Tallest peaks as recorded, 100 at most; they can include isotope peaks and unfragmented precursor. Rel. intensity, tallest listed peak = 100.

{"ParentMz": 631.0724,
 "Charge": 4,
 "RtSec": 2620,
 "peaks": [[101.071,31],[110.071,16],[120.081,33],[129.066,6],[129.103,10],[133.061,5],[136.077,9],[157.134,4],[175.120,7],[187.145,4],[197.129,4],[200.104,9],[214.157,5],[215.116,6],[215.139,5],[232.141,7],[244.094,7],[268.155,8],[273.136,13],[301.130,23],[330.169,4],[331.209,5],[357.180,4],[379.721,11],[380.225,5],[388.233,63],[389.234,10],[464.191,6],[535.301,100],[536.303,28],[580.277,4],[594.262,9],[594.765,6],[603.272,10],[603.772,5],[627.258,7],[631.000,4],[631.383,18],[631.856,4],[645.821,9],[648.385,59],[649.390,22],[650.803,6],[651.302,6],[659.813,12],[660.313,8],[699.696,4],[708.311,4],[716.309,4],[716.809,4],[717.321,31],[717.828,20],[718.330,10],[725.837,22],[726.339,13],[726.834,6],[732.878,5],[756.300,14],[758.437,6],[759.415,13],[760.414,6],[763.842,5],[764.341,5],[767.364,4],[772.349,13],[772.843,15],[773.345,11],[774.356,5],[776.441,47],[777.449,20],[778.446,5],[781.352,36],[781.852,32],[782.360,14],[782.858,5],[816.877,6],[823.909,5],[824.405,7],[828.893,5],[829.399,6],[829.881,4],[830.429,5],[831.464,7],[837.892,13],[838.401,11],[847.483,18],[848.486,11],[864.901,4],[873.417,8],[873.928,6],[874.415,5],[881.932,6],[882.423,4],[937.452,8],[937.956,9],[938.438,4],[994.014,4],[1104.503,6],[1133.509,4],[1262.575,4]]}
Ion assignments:
y1	175.120
y2	232.141
y3	331.209
y4	388.233
y5	535.301
y5++	268.155
y6	648.385
y7	776.441
y8	847.483
b2	301.130
b3	464.191
b4	627.258
b5	756.300
b8	1104.503
b9++	603.272
b10++	659.813
b11++	717.321
b12++	781.352
b13++	837.892
b14++	873.417
b15++	937.452
y2-NH3	215.116
y7-NH3	759.415
b9-H2O++	594.262
b10-H2O++	650.803
b11-H2O++	708.311
b12-H2O++	772.349
b12-NH3++	772.843
b13-H2O++	828.893
b14-NH3++	864.901
a2	273.136
internal TL-CO	187.145
internal TL-H2O	197.129
internal AQ	200.104
internal TL	215.139
internal DQ	244.094
internal TLD	330.169
internal LDQ	357.180
Imm-Q	101.071
Imm-H	110.071
Imm-F	120.081
Imm-Y	136.077
y4 iso1	389.234
y5 iso1	536.303
b9-H2O++ iso1	594.765
b9++ iso1	603.772
y6 iso1	649.390
b10-H2O++ iso1	651.302
b10++ iso1	660.313
b11++ iso1	717.828
b11++ iso2	718.330
y7-NH3 iso1	760.414
b12-NH3++ iso1	773.345
y7 iso1	777.449
y7 iso2	778.446
b12++ iso1	781.852
b12++ iso2	782.360
b12++ iso3	782.858
b13-H2O++ iso1	829.399
b13++ iso1	838.401
y8 iso1	848.486
b15++ iso1	937.956
Peptide candidates:
* HYYYEKGYTLDQLAQLFGVGR (prob. 0.99)
PTMs: none | Calculated monoisotopic mass: 2520.2438 Da | Matched intensity: 80% | Bond coverage: 17 of 20 | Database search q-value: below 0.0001 | Residues whose order the peaks leave open: H1-Y2, K6-Y8

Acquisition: The sample was sourced from Desulfofundulus sp. TPOSR. Sample conditions: strain: TPOSR (DSM 110707); genome: GCF_011393055.1; material: cells; treatment: lactate (20 mM) as electron donor; time: mid-exponential phase. Digested with trypsin. Spectra were recorded on Orbitrap Exploris 480 using HCD fragmentation.